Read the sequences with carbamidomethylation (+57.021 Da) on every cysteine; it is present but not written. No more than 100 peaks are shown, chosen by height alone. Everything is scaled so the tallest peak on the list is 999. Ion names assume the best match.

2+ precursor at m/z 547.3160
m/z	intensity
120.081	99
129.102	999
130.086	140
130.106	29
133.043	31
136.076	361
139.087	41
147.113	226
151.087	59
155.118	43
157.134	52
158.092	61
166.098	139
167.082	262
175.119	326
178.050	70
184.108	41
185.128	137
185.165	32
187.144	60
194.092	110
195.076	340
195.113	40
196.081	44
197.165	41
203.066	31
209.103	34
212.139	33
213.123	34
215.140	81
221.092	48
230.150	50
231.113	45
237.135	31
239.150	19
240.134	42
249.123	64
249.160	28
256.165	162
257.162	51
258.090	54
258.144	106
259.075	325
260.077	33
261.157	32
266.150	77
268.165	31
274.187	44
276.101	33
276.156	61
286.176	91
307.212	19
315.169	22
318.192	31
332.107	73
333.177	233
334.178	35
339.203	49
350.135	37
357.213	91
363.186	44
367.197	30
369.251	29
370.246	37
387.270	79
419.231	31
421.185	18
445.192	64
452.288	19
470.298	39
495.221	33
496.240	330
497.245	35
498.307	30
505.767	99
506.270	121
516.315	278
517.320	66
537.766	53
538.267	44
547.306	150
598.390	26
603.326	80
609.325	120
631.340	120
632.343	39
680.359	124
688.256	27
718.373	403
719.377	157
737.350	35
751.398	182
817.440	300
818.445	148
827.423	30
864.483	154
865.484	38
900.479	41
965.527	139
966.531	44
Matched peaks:
mz,ion
129.102,y1-18
130.086,y1-17
130.106,y1-18 iso1
136.076,Imm-Y
147.113,y1
212.139,b2-18
213.123,b2-17
230.150,b2
256.165,internal LAA
258.144,y2-18
268.165,internal TLA-18
276.156,y2
286.176,internal TLA
315.169,y3-18
333.177,y3
334.178,internal LYG
350.135,internal YGE
357.213,internal TLAA
367.197,y7-18^2+
369.251,internal LAAL
419.231,internal AALY
496.240,y4
497.245,y4 iso1
598.390,b6
609.325,y5
680.359,y6
751.398,y7
864.483,y8
865.484,y8 iso1
965.527,y9
966.531,y9 iso1
Possible peptides:
1) KTLAALYGEK	99%
Mods: none; Molecular formula: C50H84N12O15; Precursor mass error: -0.4 ppm; Backbone bonds with an ion: 9 of 9; From protein: Triosephosphate isomerase (tpiA, Q73NB9); Protein's organism: Treponema denticola; Neutral mass: 1092.617 Da; Stretches of unproven order: none

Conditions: Taxonomy: Treponema denticola ATCC 35405. Proteins were digested with trypsin. The measurements were made on Q Exactive.